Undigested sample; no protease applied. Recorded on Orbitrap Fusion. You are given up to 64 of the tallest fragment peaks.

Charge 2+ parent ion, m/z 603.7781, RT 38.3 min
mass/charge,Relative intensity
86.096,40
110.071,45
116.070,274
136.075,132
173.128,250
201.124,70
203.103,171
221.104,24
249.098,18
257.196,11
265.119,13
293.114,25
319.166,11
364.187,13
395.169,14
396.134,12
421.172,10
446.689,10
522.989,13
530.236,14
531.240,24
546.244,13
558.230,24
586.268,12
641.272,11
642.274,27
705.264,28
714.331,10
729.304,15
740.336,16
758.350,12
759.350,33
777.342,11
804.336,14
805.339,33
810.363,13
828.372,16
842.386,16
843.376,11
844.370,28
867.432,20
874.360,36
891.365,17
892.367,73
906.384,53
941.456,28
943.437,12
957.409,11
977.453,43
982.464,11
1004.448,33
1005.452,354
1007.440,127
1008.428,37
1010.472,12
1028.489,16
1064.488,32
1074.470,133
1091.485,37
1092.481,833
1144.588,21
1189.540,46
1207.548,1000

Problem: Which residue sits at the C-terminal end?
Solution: P = proline.

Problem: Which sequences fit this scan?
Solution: SLYEQHM(ox)VSP [high, 99%]

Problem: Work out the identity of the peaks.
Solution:
86.096 L/I immonium
110.071 H immonium
116.070 y1+
136.075 Y immonium
173.128 a2+
201.124 b2+
203.103 y2+
364.187 b3+
395.169 EQH internal
421.172 YEQ internal
546.244 b9++
558.230 YEQH internal
586.268 y5+
714.331 y6+
740.336 b6-H2O+
758.350 b6+
843.376 y7+
1004.448 b8+
1074.470 b9-NH3+
1091.485 b9+

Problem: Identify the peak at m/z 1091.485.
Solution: The annotation at m/z 1091.485 is b9+, which stands for the first 9 residues (SLYEQHMVS), charge 1+.

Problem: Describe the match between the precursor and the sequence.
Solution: With a calculated m/z of 603.7766, the error comes to +2.5 ppm.

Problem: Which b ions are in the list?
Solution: b2, b3, b6, b8 and b9.

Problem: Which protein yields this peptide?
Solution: SLIT and NTRK-like protein 6 (SLITRK6, Q9H5Y7), residues 676 to 685.